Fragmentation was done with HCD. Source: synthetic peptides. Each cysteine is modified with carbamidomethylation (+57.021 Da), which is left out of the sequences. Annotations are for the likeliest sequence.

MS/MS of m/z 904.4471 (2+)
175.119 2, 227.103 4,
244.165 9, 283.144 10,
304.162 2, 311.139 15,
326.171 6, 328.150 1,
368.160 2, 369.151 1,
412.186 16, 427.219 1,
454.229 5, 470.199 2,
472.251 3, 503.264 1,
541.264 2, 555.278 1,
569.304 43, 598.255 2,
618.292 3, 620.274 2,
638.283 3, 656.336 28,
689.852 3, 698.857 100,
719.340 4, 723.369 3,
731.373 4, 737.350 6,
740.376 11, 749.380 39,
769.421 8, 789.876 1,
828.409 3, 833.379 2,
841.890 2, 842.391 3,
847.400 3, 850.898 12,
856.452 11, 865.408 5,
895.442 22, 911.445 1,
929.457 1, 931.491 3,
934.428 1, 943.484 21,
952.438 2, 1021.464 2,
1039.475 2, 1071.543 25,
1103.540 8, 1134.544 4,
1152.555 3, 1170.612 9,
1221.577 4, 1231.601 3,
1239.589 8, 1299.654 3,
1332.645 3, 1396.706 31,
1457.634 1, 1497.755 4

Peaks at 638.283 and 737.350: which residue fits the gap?
The interval measures 99.067 and matches valine (V), residue mass 99.068.

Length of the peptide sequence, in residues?
The peptide is 16 residues long.

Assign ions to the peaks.
175.119 y1 | 304.162 y2 | 472.251 y4 | 569.304 y5 | 656.336 y6 | 769.421 y7 | 856.452 y8 | 943.484 y9 | 1071.543 y10 | 1170.612 y11 | 1299.654 y12 | 1396.706 y13 | 698.857 y13++ | 1497.755 y14 | 749.380 y14++ | 311.139 b2 | 412.186 b3 | 638.283 b5 | 737.350 b6 | 865.408 b7 | 952.438 b8 | 1039.475 b9 | 1152.555 b10 | 1239.589 b11 | 689.852 y13-H2O++ | 740.376 y14-H2O++ | 620.274 b5-H2O | 719.340 b6-H2O | 847.400 b7-H2O | 934.428 b8-H2O | 1021.464 b9-H2O | 1134.544 b10-H2O | 1221.577 b11-H2O | 283.144 a2 | 895.442 precursor-H2O++ | 227.103 PE internal | 326.171 PEV internal | 328.150 TPE internal | 427.219 TPEV internal | 454.229 PEVQ internal | 541.264 PEVQS internal

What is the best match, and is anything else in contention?
FYTPEVQSSISPPAER
Confidence in the match: very high, 99%

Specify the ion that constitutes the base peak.
m/z 698.857 corresponds to y13++, i.e. the last 13 residues (PEVQSSISPPAER), charge 2+.

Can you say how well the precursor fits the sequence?
The error is +0.5 ppm relative to the theoretical m/z of 904.4467.